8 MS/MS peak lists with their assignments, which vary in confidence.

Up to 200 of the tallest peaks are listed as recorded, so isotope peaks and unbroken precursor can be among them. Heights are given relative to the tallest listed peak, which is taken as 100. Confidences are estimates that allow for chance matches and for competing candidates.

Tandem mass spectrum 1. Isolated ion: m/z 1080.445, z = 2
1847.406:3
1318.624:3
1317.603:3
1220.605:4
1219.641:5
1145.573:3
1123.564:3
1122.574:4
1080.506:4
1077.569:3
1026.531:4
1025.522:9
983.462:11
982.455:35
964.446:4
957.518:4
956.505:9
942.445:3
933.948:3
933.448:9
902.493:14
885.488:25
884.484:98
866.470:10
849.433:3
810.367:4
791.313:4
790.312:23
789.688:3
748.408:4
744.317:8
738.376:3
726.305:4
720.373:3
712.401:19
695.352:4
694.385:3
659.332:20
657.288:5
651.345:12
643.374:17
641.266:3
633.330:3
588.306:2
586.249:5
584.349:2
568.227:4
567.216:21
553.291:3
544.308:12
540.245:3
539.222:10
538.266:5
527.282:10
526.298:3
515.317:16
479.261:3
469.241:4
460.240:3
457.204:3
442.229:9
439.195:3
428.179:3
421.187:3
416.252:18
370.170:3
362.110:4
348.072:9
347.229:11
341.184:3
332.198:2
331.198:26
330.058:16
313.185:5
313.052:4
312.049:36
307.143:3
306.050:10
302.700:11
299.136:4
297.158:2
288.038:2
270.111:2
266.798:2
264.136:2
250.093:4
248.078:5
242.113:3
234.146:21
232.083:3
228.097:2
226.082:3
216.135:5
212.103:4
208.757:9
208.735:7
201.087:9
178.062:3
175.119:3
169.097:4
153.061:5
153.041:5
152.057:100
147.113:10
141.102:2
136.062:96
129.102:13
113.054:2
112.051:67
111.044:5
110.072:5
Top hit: AESS[+79.9663]ASAASPPS[+79.9663]PTVAQEPSK at M+1 - 40%; AES[+79.9663]SASAASPPS[+79.9663]PTVAQEPSK at M+1 - 25%; AESSAS[+79.9663]AASPPS[+79.9663]PTVAQEPSK at M+1 - 20%; AESSASAAS[+79.9663]PPS[+79.9663]PTVAQEPSK at M+1 - 10%
Annotation for the leading candidate:
129.102 → y1-H2O
147.113 → y1
201.087 → b2
216.135 → y2-H2O
234.146 → y2
270.111 → b3-H2O
313.185 → y3-H2O
331.198 → y3
332.198 → y3 13C
428.179 → b5-H3PO4
442.229 → y4-H2O
460.240 → y4
586.249 → b7-H3PO4
657.288 → b8-H3PO4
659.332 → y6
744.317 → b9-H3PO4
956.505 → y9
1025.522 → y10-H3PO4
1026.531 → y10-H3PO4 13C
1122.574 → y11-H3PO4
1219.641 → y12-H3PO4
1317.603 → y12

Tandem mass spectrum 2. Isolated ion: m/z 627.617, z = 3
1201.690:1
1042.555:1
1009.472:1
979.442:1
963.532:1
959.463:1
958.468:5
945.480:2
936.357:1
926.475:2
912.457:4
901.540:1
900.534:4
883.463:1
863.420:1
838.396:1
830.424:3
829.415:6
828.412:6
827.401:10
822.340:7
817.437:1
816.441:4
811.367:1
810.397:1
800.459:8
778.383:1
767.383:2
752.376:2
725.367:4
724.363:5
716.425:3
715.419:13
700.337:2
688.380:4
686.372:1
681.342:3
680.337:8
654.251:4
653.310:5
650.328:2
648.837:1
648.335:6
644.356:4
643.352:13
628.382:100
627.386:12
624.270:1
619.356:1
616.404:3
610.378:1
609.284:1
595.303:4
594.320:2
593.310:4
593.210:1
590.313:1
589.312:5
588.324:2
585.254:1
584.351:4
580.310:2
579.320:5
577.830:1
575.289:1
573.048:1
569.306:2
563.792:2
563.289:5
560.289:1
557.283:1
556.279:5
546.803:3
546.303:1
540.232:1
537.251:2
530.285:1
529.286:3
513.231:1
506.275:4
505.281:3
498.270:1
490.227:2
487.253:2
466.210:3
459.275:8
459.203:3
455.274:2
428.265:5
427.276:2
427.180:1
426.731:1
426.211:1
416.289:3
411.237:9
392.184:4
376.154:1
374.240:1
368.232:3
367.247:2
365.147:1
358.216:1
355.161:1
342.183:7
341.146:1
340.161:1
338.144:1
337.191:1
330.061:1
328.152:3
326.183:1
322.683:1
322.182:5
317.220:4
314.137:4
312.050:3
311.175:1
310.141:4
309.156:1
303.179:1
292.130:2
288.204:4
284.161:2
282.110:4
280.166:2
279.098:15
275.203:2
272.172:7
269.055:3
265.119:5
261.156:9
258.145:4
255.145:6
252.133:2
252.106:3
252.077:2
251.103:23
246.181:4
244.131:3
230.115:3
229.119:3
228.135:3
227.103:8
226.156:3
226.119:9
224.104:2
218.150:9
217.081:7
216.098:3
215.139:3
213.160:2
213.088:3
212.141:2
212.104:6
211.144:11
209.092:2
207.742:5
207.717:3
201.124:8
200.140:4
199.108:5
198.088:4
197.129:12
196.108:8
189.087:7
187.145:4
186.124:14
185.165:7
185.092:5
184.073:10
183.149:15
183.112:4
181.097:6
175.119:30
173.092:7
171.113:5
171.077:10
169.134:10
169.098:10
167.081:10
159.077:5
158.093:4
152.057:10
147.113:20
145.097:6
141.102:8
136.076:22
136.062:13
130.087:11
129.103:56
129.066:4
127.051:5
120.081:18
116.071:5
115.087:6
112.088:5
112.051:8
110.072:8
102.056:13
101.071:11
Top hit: ARSESQQS[+79.9663]VFSSYAPR at M+1 - 35%; ARS[+79.9663]ESQQSVFSSYAPR at M+1 - 25%; ARSES[+79.9663]QQSVFSSYAPR at M+1 - 15%
Annotation for the leading candidate:
101.071 → Q immonium
102.056 → E immonium
112.088 → R-NH3 immonium
120.081 → F immonium
136.076 → Y immonium
158.093 → b3++
175.119 → y1
255.145 → y2-NH3
272.172 → y2
326.183 → y3-NH3
426.211 → b4-H2O
506.275 → y4
575.289 → y5-H2O
593.310 → y5
680.337 → y6
681.342 → y6 13C
827.401 → y7
926.475 → y8
936.357 → b8-H2O

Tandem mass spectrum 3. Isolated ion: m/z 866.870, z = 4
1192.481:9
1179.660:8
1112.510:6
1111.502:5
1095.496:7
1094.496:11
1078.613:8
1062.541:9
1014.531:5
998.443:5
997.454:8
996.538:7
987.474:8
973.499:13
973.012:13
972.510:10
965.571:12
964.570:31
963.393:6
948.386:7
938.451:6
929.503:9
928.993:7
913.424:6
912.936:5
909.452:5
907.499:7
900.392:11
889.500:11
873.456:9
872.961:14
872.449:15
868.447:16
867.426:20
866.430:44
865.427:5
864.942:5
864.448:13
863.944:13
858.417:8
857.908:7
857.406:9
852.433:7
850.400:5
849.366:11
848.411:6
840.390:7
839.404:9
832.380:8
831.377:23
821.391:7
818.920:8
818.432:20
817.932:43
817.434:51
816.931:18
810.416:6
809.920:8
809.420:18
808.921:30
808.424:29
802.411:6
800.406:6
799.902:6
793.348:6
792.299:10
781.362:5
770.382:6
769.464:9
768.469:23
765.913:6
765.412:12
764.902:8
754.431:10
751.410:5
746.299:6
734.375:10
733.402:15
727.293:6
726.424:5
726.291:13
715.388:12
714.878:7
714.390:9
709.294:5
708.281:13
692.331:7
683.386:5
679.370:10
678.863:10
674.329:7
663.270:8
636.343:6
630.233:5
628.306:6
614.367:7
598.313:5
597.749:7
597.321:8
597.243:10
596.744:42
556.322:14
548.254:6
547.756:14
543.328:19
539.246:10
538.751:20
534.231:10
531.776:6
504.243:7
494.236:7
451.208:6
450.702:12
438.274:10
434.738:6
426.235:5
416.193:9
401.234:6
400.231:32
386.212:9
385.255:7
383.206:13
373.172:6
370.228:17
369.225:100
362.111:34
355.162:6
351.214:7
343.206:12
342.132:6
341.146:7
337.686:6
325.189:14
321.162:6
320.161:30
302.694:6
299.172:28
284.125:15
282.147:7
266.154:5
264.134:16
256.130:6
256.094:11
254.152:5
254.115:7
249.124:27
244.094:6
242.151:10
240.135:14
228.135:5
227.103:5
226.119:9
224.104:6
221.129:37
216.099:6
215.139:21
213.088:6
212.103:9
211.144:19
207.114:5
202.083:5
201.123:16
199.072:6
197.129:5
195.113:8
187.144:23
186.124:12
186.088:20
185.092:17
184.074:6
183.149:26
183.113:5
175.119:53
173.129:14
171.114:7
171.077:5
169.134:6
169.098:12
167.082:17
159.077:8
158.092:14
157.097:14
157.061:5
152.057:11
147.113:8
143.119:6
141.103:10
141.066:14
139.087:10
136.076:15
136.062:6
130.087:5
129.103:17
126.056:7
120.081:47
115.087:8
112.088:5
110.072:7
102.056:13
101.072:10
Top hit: TFALSDGFVGTDPSPSSC[+57.0215]SSSALPPS[+79.9663]PPST[+79.9663]PPR at M+1 - 60%; TFALSDGFVGTDPSPSSC[+57.0215]SSSALPPS[+79.9663]PPS[+79.9663]TPPR at M+1 - 30%
Annotation for the leading candidate:
112.088 → R-NH3 immonium
120.081 → F immonium
158.092 → y1-NH3
175.119 → y1
221.129 → a2
249.124 → b2
264.134 → int PSP-H2O
282.147 → int PSP
320.161 → b3
321.162 → b3 13C
351.214 → y3-H2O
362.111 → int PPS[+79.9663]
369.225 → y3
370.228 → y3 13C
373.172 → int LSDG
416.193 → y7++
450.702 → y8-H3PO4++
451.208 → y8-H3PO4++ 13C
547.756 → y10-H3PO4++
548.254 → y10-H3PO4++ 13C
596.744 → y10++
597.243 → y10++ 13C
597.749 → y10++ 13C2
636.343 → y6-H3PO4
692.331 → b7
733.402 → y7-H3PO4
821.391 → b8-H2O
831.377 → y7
832.380 → y7 13C
900.392 → y8-H3PO4
997.454 → y9-H3PO4
1094.496 → y10-H3PO4
1095.496 → y10-H3PO4 13C
1192.481 → y10

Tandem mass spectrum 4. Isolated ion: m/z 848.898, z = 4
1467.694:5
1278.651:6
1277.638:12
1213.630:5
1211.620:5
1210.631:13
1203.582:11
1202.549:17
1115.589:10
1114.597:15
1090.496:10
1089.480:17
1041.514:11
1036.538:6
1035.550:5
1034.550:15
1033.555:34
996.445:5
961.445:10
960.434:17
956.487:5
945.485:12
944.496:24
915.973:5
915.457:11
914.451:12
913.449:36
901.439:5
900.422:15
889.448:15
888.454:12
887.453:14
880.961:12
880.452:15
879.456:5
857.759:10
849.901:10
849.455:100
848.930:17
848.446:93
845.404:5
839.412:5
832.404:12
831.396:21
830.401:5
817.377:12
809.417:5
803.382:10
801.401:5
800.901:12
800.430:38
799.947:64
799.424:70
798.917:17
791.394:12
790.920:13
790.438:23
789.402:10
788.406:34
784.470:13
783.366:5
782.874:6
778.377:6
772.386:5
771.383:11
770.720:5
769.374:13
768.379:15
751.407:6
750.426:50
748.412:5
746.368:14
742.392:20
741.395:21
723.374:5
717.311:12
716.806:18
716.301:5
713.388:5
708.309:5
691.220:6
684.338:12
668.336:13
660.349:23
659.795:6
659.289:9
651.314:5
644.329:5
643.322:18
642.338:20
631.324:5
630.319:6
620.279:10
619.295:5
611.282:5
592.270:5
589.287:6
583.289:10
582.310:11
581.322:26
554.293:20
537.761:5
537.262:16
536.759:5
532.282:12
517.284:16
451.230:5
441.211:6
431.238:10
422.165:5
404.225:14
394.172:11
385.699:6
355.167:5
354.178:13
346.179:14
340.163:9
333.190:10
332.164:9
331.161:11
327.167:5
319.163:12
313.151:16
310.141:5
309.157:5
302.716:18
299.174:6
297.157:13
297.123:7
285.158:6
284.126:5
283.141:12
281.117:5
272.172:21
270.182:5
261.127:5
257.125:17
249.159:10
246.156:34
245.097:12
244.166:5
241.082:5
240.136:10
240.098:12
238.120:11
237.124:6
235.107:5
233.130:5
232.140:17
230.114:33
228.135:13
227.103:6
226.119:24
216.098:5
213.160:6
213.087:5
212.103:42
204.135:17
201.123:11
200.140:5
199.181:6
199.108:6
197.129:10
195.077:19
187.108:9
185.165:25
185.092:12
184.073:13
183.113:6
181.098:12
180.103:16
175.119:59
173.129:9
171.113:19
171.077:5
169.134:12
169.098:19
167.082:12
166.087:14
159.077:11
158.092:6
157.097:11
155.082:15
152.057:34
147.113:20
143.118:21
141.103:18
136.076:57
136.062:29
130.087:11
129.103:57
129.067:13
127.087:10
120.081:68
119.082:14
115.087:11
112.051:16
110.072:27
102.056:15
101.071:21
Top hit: GNNGLTAAAS[+79.9663]PTTQSTQQFSAYGLGVQQQATGR at M+2 - 30%; GNN[+0.9840]GLTAAAS[+79.9663]PTTQSTQQFSAYGLGVQQQATGR at M+1 - 20%; GNNGLT[+79.9663]AAASPTTQSTQQFSAYGLGVQQQATGR at M+2 - 15%; GNNGLTAAASPTTQSTQQFSAY[+79.9663]GLGVQQQATGR at M+2 - 15%
Annotation for the leading candidate:
101.071 → Q immonium
120.081 → F immonium
136.076 → Y immonium
158.092 → y1-NH3
175.119 → y1
232.140 → y2
333.190 → y3
385.699 → y7-H2O++
404.225 → y4
532.282 → y5
611.282 → b7-NH3
630.319 → y12-H2O++
642.338 → y6-H2O
643.322 → y6-NH3
644.329 → y6-NH3 13C
660.349 → y6
771.383 → y7-NH3
772.386 → y7-NH3 13C
788.406 → y7
839.412 → b10-H3PO4
887.453 → y8
888.454 → y8 13C
944.496 → y9
1114.597 → y11
1277.638 → y12
1278.651 → y12 13C

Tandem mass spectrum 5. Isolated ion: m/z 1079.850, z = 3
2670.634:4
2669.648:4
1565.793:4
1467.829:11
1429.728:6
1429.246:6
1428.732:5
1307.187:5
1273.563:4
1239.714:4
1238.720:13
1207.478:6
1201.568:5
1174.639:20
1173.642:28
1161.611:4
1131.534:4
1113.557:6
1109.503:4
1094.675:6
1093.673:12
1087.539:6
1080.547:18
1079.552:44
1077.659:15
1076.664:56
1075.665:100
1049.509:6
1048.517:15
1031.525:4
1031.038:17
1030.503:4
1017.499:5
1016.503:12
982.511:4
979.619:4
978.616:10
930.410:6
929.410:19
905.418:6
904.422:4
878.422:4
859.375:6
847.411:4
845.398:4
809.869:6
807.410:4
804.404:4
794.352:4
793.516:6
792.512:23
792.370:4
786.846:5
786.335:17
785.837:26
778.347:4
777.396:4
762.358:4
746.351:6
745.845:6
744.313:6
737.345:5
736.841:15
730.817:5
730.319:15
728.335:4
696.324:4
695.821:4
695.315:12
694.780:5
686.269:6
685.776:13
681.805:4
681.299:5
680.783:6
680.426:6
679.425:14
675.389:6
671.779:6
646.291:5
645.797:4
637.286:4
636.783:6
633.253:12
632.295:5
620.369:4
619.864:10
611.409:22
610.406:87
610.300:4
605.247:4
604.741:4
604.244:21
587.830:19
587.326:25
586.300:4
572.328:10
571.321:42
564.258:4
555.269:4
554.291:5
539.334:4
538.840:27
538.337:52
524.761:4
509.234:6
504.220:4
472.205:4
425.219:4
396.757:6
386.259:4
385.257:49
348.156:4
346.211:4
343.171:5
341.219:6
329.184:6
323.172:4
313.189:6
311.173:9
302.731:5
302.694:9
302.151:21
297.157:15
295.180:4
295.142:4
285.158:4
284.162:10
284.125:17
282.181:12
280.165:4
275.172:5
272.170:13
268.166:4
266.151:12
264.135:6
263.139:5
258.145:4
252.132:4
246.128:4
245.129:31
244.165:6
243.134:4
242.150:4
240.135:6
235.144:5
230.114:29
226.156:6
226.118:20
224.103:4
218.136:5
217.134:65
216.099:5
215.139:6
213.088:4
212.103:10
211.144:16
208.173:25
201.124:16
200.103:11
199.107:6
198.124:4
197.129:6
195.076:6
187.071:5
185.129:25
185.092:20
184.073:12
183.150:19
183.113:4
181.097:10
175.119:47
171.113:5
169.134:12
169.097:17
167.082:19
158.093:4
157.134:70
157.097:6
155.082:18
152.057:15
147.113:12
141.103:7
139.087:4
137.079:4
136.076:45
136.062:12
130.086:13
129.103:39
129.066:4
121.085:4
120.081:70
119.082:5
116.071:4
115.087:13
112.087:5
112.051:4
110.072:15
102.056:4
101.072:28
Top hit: ALPFGSEDARS[+79.9663]PTYVTQYPSVLS[+79.9663]PKPLR at M+1 - 40%; ALPFGS[+79.9663]EDARSPTYVTQYPSVLS[+79.9663]PKPLR at M+1 - 30%; ALPFGSEDARSPT[+79.9663]YVTQYPSVLS[+79.9663]PKPLR at M+1 - 5%; ALPFGSEDARSPTY[+79.9663]VTQYPSVLS[+79.9663]PKPLR at M+1 - 5%
Annotation for the leading candidate:
101.072 → Q immonium
102.056 → E immonium
112.087 → R-NH3 immonium
120.081 → F immonium
121.085 → F immonium 13C
136.076 → Y immonium
137.079 → Y immonium 13C
157.097 → int PS-CO
157.134 → a2
158.093 → y1-NH3
167.082 → int PS-H2O
171.113 → int PT-CO
175.119 → y1
181.097 → int PT-H2O
183.113 → int VT-H2O
183.150 → int LP-CO
185.092 → int PS
185.129 → b2
187.071 → int DA
199.107 → int PT
201.124 → int VT
211.144 → int LP
212.103 → int TQ-H2O
217.134 → int PF-CO
218.136 → int PF-CO 13C
226.156 → int PK
230.114 → int TQ
235.144 → int YV-CO
245.129 → int PF
263.139 → int YV
266.151 → int PSV-H2O
282.181 → b3
284.162 → int PSV
302.151 → int PFG
311.173 → int VTQ-H2O
329.184 → int VTQ
343.171 → int DAR
348.156 → int YPS
385.257 → y3
386.259 → y3 13C
396.757 → y7-H3PO4++
538.337 → y10-H3PO4++
538.840 → y10-H3PO4++ 13C
587.326 → y10++
587.830 → y10++ 13C
610.406 → y5
611.409 → y5 13C
619.864 → y11-H3PO4++
620.369 → y11-H3PO4++ 13C
633.253 → int PFGSED
679.425 → y6-H3PO4
680.426 → y6-H3PO4 13C
792.512 → y7-H3PO4
793.516 → y7-H3PO4 13C
978.616 → y9-H3PO4
979.619 → y9-H3PO4 13C
1075.665 → y10-H3PO4
1076.664 → y10-H3PO4 13C
1077.659 → y10-H3PO4 13C2
1161.611 → y20-H3PO4++
1173.642 → y10
1174.639 → y10 13C
1238.720 → y11-H3PO4
1239.714 → y11-H3PO4 13C
1467.829 → y13-H3PO4

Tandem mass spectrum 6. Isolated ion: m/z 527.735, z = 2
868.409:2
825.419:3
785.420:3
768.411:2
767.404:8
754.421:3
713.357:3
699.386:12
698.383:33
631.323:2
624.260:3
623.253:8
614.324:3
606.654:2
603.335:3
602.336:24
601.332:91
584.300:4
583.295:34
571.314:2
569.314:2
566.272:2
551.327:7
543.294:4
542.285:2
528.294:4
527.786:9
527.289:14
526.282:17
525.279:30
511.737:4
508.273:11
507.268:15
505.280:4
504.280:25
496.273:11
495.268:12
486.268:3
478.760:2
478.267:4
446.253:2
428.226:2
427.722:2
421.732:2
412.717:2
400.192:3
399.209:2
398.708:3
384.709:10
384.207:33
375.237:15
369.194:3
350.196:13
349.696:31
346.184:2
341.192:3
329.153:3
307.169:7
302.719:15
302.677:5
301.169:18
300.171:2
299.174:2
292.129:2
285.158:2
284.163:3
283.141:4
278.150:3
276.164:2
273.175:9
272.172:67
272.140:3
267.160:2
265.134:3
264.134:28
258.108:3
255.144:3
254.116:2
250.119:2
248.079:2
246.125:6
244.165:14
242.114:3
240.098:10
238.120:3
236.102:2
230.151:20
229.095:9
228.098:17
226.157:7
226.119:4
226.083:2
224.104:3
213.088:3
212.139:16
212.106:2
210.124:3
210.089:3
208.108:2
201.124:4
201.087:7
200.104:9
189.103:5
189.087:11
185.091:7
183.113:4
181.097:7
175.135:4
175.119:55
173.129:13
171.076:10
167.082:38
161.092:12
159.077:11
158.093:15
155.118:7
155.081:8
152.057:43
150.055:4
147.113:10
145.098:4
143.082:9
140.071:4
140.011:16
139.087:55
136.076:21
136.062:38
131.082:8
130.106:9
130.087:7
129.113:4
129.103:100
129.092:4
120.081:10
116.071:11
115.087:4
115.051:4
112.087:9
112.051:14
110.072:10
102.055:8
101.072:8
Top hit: TSS[+79.9663]PPESLR at M+1 - 95%
Molecular formula: C40H69N12O19P
Annotation:
102.055 → E immonium
112.087 → R-NH3 immonium
129.113 → R immonium
158.093 → y1-NH3
161.092 → a2
171.076 → b2-H2O
175.119 → y1
189.087 → b2
258.108 → b3-H3PO4
301.169 → y5++
349.696 → y6++
350.196 → y6++ 13C
375.237 → y3
384.207 → y7-H3PO4++
384.709 → y7-H3PO4++ 13C
427.722 → y8-H3PO4++
428.226 → y8-H3PO4++ 13C
486.268 → y4-H2O
504.280 → y4
505.280 → y4 13C
601.332 → y5
602.336 → y5 13C
603.335 → y5 13C2
698.383 → y6
699.386 → y6 13C
767.404 → y7-H3PO4
768.411 → y7-H3PO4 13C

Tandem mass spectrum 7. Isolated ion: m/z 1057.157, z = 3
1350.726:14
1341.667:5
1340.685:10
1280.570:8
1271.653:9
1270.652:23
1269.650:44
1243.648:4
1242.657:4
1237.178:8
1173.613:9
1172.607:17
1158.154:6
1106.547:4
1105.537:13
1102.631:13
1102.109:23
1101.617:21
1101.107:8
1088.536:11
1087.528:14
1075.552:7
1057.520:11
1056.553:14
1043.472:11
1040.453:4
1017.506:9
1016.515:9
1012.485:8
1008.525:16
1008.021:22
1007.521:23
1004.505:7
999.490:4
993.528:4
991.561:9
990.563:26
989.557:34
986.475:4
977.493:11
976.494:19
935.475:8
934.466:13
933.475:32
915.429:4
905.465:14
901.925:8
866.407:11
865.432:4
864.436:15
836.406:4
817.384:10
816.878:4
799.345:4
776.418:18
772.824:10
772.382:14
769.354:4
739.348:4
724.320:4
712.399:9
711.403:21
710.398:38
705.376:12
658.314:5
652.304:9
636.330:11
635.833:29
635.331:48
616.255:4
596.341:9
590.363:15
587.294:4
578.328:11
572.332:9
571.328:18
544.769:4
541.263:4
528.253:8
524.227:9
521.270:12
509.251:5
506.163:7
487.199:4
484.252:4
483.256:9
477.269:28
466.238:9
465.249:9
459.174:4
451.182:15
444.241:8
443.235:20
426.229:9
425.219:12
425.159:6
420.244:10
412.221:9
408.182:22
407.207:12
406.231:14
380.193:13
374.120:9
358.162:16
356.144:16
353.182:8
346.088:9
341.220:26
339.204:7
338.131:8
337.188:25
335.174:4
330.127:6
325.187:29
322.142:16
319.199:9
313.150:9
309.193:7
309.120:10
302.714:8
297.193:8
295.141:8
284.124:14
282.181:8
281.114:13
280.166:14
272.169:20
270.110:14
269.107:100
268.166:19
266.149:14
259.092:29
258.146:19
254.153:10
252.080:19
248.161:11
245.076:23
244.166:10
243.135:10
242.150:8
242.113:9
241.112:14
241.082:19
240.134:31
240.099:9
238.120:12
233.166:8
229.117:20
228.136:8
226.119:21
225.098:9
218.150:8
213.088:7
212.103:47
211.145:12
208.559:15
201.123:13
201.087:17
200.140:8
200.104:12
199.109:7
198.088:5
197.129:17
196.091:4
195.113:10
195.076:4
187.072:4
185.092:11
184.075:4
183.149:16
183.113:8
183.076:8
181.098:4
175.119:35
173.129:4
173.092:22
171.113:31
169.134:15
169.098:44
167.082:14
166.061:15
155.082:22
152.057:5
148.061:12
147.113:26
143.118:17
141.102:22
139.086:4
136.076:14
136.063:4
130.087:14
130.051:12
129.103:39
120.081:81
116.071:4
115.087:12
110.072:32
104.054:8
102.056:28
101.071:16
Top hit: MHSSVESERPASPS[+79.9663]PAVAPPAAPAIMDSTAK - 45%; MHSSVESERPAS[+79.9663]PSPAVAPPAAPAIMDSTAK - 35%
Annotation for the leading candidate:
102.056 → E immonium
104.054 → M immonium
110.072 → H immonium
129.103 → y1-H2O
130.087 → y1-NH3
147.113 → y1
200.140 → y2-H2O
201.123 → y2-NH3
213.088 → b4-H2O++
218.150 → y2
240.134 → int PAA
241.112 → a2
242.150 → int AVA
266.149 → int APP
268.166 → int PAV
269.107 → b2
270.110 → b2 13C
282.181 → int PAI
319.199 → y3
337.188 → int APPA
338.131 → b3-H2O
339.204 → int PAVA
353.182 → int PASP
356.144 → b3
406.231 → y4
425.159 → b4-H2O
524.227 → b5-H2O
528.253 → int PAIMD
635.331 → y13++
635.833 → y13++ 13C
636.330 → y13++ 13C2
652.304 → y6
772.824 → b14-H2O++
816.878 → b16-H3PO4++
866.407 → b17-H3PO4++
901.925 → b18-H3PO4++
933.475 → y9
1004.505 → y10
1043.472 → b9
1075.552 → y11
1172.607 → y12
1173.613 → y12 13C
1269.650 → y13
1270.652 → y13 13C
1271.653 → y13 13C2
1280.570 → b12-H2O
1340.685 → y14

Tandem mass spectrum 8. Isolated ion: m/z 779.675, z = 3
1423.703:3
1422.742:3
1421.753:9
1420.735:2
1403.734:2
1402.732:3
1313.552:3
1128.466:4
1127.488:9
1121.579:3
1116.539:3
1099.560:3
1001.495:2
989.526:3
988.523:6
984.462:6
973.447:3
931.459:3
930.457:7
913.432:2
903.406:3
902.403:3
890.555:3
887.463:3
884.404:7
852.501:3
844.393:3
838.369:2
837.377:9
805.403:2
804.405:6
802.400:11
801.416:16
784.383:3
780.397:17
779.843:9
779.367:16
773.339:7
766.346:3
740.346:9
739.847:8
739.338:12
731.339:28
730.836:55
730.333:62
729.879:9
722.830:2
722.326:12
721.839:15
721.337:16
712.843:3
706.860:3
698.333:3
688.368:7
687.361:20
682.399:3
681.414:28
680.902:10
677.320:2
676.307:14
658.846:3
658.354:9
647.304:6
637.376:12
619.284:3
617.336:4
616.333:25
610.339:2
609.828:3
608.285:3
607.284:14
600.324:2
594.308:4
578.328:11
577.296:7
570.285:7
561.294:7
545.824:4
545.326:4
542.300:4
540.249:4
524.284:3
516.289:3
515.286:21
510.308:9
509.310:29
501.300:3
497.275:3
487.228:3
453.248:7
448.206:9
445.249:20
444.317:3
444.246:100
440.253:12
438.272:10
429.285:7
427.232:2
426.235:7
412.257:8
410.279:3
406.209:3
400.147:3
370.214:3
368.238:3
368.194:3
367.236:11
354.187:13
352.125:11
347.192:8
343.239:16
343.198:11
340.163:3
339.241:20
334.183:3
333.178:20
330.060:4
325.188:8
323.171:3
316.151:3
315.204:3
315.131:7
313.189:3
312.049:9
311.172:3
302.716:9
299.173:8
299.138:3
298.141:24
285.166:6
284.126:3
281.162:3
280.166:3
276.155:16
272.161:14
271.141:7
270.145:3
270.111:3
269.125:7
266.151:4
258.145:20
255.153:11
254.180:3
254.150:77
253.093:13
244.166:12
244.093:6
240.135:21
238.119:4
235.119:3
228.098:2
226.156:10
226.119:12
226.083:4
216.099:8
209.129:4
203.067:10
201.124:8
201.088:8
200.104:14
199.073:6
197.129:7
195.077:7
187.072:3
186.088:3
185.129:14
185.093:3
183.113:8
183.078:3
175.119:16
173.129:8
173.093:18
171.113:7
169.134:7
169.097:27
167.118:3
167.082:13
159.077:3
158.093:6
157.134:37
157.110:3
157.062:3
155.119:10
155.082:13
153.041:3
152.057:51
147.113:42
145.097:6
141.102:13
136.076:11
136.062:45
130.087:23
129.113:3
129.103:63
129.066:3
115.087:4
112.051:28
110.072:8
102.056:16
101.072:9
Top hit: ALSLASTKGGS[+79.9663]S[+79.9663]DAENATAPAEK at M+1 - 20%; ALSLAS[+79.9663]TKGGSS[+79.9663]DAENATAPAEK at M+1 - 15%; ALSLAS[+79.9663]TKGGS[+79.9663]SDAENATAPAEK at M+1 - 15%; ALS[+79.9663]LAS[+79.9663]TKGGSSDAENATAPAEK at M+1 - 10%
Annotation for the leading candidate:
102.056 → E immonium
129.103 → y1-H2O
130.087 → y1-NH3
147.113 → y1
157.134 → a2
167.118 → b2-H2O
185.129 → b2
240.135 → int APA
244.166 → a3
254.150 → b3-H2O
255.153 → b3-H2O 13C
258.145 → y5++
270.145 → int TAP
272.161 → b3
276.155 → y2
298.141 → int PAE
315.131 → int AEN
347.192 → y3
367.236 → b4-H2O
368.238 → b4-H2O 13C
426.235 → y4-H2O
438.272 → b5-H2O
444.246 → y4
445.249 → y4 13C
497.275 → y5-H2O
515.286 → y5
516.289 → y5 13C
616.333 → y6
617.336 → y6 13C
619.284 → b13-H3PO4++
687.361 → y7
688.368 → y7 13C
773.339 → precursor-H2O+++
784.383 → y8-NH3
801.416 → y8
913.432 → y9-NH3
930.457 → y9
931.459 → y9 13C
984.462 → y10-NH3
1001.495 → y10
1116.539 → y11

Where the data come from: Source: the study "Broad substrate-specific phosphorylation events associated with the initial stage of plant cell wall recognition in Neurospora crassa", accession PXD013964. Sample origin: Neurospora crassa. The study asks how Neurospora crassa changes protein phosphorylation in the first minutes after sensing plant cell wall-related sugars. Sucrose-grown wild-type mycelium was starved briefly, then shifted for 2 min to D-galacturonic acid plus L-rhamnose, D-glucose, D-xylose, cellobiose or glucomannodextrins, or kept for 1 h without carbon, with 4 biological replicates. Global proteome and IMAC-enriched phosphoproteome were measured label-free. The sample was digested using trypsin. MS/MS acquired on Q Exactive.